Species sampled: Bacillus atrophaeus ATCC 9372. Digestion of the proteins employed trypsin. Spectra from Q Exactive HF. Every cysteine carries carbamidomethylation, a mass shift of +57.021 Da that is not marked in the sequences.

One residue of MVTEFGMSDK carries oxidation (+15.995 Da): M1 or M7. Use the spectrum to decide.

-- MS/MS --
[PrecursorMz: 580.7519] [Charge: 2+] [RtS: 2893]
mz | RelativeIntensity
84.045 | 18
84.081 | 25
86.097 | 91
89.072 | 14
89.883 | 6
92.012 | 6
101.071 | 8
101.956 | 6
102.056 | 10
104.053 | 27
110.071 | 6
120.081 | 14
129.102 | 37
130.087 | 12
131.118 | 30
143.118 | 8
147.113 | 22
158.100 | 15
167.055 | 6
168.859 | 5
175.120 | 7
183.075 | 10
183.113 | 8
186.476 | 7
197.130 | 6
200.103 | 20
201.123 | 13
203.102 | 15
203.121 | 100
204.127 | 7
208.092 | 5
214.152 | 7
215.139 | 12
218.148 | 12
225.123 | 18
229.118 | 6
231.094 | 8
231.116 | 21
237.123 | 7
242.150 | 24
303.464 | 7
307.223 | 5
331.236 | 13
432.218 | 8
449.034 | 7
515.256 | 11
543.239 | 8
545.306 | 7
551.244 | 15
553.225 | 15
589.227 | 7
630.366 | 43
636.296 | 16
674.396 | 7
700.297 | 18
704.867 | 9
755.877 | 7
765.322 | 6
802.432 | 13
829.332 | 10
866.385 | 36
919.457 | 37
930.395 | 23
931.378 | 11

M7 is the site: MVTEFGM(ox)SDK. Compatible with b2 at 231.116, y6 at 700.297 and y8 at 930.395: M7. Not compatible: M1.

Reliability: 99%
Explained peaks:
84.045  imm. E-18
84.081  imm. K-17
102.056  imm. E
104.053  imm. M
120.081  imm. F
129.102  y1-18
130.087  y1-17
147.113  y1
203.121  a2
204.127  a2 13C
231.116  b2
553.225  y5
636.296  y6-64
700.297  y6
829.332  y7
866.385  y8-64
930.395  y8